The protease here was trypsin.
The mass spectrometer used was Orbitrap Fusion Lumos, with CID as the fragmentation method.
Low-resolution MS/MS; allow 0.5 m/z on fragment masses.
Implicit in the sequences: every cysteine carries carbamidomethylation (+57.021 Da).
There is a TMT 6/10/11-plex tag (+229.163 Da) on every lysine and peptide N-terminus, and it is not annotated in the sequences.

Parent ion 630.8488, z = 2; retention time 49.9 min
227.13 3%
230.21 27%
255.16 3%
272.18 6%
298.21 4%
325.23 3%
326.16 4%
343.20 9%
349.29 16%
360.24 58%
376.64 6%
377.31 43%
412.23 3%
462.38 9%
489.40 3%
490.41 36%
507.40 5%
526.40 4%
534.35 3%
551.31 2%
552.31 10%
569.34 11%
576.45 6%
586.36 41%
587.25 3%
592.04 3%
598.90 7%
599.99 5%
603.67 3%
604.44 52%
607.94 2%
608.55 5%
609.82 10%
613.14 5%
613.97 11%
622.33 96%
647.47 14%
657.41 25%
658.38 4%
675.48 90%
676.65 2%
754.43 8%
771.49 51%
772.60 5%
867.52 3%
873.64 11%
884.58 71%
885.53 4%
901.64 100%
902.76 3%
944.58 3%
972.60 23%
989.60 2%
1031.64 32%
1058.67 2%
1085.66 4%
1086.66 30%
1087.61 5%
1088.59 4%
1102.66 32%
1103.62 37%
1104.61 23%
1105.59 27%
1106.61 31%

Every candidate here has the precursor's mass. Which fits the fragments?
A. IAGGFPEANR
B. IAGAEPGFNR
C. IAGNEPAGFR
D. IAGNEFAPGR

It's A: IAGGFPEANR. A count of matched b and y ions gives 9 for A, 4 for B, 3 for C and 3 for D.

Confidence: 0.98
Annotation: 272.18 y2-NH3; 343.20 y3-NH3 or b1; 360.24 y3; 489.40 y4; 569.34 y5-NH3; 586.36 y5; 587.25 y5 isotope; 622.33 precursor-H2O²⁺; 647.47 a5; 657.41 b5-H2O; 658.38 b5-H2O isotope; 675.48 b5; 676.65 b5 isotope; 754.43 b6-H2O; 873.64 a7; 901.64 b7; 902.76 b7 isotope; 944.58 a8; 972.60 b8; 1058.67 a9; 1086.66 b9; 1087.61 b9 isotope